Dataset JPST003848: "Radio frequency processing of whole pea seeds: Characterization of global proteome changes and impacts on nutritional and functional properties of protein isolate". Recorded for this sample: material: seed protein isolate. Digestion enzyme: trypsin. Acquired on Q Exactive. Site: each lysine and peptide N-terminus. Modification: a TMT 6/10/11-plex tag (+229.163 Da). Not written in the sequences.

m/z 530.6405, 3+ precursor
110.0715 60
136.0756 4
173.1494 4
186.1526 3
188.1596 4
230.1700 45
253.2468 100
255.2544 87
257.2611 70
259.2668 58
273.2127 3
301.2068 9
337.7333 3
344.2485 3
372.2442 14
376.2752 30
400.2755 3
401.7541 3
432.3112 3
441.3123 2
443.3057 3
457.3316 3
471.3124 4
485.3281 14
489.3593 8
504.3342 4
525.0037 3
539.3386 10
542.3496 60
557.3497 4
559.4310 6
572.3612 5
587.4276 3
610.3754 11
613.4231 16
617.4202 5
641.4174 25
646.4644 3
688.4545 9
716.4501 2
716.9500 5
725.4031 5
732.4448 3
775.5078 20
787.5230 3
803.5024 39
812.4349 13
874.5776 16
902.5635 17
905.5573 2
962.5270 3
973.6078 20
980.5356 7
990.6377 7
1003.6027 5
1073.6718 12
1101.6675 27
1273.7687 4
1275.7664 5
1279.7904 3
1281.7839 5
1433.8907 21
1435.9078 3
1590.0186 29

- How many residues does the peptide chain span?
  The peptide is 11 residues long.

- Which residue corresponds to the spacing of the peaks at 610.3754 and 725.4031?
  The residue matching the gap of 115.0277 is aspartate (D), residue mass 115.0269.

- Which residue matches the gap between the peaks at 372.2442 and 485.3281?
  Observed difference: 113.0839. Matching residue: leucine or isoleucine (L/I). Residue mass: 113.0841.

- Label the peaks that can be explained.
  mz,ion
376.2752,y1 +K
539.3386,y2 +Y
610.3754,y3 +A
725.4031,y4 +D
812.4349,y5 +S
301.2068,b1 +A
372.2442,b2 +A
485.3281,b3 +L
542.3496,b4 +G
641.4174,b5 +V
980.5356,b8 +HSD
962.5270,b8-H2O
273.2127,a1
344.2485,a2
457.3316,a3
613.4231,a5
110.0715,Imm-H
136.0756,Imm-Y
230.1700,tag ion

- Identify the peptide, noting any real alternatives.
  AALGVHSDAYK
Est. probability: 99%
Alternative assignments: none
Apparently also in the isolation window: KSEVAQIK (3+, m/z 530.68): y2 489.3593, y3 617.4202, y4 688.4545, y5 787.5230, b3 803.5024, b5 973.6078, y7 1003.6027, b6 1101.6675